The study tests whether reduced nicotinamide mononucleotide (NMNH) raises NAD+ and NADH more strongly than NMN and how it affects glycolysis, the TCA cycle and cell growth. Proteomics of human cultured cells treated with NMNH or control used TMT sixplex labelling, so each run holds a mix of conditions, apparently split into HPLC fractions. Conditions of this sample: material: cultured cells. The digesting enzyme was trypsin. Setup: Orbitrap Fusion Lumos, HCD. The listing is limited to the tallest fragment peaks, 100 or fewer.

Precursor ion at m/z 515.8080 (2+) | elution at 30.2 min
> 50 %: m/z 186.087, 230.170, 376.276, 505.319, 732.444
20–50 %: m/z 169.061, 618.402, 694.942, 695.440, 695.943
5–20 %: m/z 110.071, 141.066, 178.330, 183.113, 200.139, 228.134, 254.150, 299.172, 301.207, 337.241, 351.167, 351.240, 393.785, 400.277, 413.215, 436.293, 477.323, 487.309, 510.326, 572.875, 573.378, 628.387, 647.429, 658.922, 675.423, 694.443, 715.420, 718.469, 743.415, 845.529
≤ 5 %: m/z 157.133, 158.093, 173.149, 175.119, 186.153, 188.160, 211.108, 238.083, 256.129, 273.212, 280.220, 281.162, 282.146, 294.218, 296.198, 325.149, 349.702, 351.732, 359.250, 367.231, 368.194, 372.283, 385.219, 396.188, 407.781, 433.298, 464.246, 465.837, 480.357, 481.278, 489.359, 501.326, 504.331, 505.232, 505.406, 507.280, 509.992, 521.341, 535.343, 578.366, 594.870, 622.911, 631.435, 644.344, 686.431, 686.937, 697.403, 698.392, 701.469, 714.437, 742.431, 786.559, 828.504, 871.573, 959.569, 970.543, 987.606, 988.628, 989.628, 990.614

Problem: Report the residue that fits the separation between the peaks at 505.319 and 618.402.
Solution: A difference of 113.083 is observed; it matches leucine or isoleucine (L/I), residue mass 113.084.

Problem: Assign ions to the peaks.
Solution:
376.276 → y1
505.319 → y2
618.402 → y3
732.444 → y4
845.529 → y5
959.569 → y6
186.087 → b2
299.172 → b3
413.215 → b4
359.250 → y1-NH3
487.309 → y2-H2O
714.437 → y4-H2O
715.420 → y4-NH3
828.504 → y5-NH3
169.061 → b2-NH3
281.162 → b3-H2O
282.146 → b3-NH3
396.188 → b4-NH3
158.093 → a2
385.219 → a4
200.139 → internal NI-CO
228.134 → internal NI
230.170 → whole tag

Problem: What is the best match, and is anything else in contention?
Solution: ANINIEK[+229.1629]
Estimated probability: 0.99

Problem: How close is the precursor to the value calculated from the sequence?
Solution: The mass error is -0.7 ppm, as the calculated m/z is 515.8084.

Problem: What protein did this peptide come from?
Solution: Ras-related protein Rab-10 (RAB10, P61026), residues 155 to 161.

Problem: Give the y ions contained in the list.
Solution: y1, y2, y3, y4, y5 and y6.